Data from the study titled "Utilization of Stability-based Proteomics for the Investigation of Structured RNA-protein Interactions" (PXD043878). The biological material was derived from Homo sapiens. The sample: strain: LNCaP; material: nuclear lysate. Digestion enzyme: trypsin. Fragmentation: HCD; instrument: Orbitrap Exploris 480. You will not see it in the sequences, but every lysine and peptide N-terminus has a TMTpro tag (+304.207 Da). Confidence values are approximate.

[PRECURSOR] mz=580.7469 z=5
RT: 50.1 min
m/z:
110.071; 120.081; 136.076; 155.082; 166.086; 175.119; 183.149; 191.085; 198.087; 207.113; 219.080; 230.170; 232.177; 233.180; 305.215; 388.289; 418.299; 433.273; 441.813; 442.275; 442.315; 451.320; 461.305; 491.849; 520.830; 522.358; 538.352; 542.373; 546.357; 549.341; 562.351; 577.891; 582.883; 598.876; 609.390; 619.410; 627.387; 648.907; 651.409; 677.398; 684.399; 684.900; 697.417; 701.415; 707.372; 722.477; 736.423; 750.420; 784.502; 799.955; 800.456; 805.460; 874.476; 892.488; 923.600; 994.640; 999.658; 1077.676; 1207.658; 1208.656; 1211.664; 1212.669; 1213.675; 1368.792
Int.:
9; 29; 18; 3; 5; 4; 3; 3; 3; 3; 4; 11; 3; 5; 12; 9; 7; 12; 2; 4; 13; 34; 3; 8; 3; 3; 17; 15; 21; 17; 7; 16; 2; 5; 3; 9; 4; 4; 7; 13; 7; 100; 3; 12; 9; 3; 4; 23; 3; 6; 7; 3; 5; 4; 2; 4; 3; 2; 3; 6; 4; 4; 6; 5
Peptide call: LNRLPAAGVGDMVM[+15.9949]ATVKK (prob. 0.99)
Modified residues: oxidation on M14
Formula: C109[13C]21H226N28[15N]6O34S2
Calculated mass: 2898.6969 Da
Mass error: +0.4 ppm
Explained intensity: 52%
Bond coverage: 13 of 18
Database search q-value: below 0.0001
Protein match: Large ribosomal subunit protein uL14 (RPL23, P62829)
Protein positions: 49-67
Explained peaks: {"191.085": "int. M[+15.9949]A-CO", "219.080": "int. M[+15.9949]A", "305.215": "whole tag", "418.299": "b(1)", "442.315": "y(2)²⁺", "451.320": "y(1)", "491.849": "y(3)²⁺", "520.830": "b(7)²⁺", "542.373": "y(4)²⁺", "549.341": "b(8)²⁺", "577.891": "y(5)²⁺", "598.876": "b(9)²⁺", "619.410": "y(6)-CH4SO²⁺", "627.387": "b(10)²⁺", "651.409": "y(6)²⁺", "684.900": "b(11)²⁺", "750.420": "b(12)²⁺", "784.502": "b(4)-NH3", "799.955": "b(13)²⁺", "800.456": "b(13)²⁺ M+1", "1368.792": "b(11)"}